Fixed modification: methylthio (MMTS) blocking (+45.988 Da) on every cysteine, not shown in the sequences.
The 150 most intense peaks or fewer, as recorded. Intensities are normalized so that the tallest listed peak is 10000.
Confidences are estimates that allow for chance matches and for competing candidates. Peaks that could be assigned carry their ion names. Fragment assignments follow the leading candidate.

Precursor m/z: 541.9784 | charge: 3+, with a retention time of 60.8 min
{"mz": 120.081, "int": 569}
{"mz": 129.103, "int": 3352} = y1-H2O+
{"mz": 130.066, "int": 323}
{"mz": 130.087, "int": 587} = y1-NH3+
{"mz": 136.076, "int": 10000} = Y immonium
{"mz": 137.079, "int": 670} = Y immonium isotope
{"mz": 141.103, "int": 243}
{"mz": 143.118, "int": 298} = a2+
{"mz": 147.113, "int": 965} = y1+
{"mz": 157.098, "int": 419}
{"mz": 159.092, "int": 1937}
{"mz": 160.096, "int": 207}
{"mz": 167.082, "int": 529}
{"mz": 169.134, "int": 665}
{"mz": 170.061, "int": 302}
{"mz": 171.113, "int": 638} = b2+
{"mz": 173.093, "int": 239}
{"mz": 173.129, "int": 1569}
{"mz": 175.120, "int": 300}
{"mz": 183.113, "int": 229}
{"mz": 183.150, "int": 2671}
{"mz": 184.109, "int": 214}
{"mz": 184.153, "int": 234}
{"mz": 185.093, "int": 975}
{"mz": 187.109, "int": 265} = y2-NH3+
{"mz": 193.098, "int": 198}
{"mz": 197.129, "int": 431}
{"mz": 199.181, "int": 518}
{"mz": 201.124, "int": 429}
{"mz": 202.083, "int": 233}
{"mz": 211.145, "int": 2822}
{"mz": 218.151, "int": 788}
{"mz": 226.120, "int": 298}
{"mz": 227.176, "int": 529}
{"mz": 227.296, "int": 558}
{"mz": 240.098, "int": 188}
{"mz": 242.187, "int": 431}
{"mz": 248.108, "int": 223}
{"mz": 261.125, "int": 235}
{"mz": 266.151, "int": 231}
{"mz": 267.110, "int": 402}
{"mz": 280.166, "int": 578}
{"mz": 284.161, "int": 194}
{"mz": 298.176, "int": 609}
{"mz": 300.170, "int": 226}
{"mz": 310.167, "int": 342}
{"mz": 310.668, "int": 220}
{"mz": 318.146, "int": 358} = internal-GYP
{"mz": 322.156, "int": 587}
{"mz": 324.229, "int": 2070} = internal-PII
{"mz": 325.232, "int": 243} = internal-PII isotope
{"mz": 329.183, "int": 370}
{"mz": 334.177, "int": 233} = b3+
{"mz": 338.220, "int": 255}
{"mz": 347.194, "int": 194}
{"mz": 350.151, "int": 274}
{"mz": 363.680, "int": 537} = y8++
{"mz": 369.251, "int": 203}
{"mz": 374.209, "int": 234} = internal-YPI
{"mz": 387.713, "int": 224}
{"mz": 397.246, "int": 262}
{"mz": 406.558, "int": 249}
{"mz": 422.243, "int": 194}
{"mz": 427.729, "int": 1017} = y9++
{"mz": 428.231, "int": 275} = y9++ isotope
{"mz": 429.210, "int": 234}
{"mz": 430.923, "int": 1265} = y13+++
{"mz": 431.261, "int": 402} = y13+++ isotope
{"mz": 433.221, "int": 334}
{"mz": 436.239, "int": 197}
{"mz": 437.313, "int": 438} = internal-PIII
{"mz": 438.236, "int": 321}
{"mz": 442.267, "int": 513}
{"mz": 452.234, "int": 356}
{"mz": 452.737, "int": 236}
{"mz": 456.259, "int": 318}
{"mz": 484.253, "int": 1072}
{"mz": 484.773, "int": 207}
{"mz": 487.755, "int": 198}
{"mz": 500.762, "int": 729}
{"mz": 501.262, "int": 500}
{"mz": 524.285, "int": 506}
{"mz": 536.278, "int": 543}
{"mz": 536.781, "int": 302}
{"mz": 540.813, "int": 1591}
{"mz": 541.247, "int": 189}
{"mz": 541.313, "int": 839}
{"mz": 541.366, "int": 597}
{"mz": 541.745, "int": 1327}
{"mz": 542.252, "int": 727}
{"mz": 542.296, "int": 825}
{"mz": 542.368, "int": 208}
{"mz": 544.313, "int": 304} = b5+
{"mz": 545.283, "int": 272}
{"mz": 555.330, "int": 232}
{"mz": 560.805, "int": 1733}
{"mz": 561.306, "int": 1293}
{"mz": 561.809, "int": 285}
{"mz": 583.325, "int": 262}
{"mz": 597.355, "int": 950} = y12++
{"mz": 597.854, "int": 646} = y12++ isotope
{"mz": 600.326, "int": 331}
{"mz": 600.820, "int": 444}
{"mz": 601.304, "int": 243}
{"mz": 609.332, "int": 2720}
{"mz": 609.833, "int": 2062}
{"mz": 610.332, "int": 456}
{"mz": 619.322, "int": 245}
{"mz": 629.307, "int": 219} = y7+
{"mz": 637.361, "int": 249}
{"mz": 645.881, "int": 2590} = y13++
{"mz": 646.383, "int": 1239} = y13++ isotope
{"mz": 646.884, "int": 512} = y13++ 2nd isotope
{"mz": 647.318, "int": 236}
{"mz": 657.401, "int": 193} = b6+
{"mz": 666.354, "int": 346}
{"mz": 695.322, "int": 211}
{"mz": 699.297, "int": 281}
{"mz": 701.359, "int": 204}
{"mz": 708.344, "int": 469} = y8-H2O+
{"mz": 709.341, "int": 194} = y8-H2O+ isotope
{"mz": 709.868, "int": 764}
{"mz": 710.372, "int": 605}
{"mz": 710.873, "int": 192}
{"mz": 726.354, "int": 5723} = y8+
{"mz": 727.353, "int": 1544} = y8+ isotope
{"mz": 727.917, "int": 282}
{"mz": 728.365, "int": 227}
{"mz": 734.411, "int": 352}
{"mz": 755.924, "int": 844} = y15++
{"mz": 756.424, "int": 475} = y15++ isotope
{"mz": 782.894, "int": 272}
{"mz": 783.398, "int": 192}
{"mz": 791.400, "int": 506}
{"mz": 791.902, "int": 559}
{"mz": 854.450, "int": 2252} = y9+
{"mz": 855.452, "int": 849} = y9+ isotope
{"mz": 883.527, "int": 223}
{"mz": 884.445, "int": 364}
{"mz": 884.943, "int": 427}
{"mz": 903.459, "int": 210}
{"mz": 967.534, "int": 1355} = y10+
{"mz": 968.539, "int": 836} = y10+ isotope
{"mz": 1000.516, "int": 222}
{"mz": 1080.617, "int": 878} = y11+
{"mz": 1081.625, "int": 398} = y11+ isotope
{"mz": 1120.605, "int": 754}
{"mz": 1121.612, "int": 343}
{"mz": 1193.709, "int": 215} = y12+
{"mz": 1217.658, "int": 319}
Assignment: IGYPIIIKPTH[Oxidation]GGGGK
Probability: 0.70
Neutral mass: 1622.913 Da

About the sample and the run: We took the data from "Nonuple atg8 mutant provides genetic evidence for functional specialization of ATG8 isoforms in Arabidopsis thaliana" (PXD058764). Sample: Arabidopsis thaliana. Sample details: strain: Col-0; material: seedlings, 7-day-old; extract: streptavidin pull-down of biotinylated proteins, on-bead trypsin digest. Cleavage enzyme: trypsin. Instrument: Orbitrap Exploris 480; fragmentation: HCD.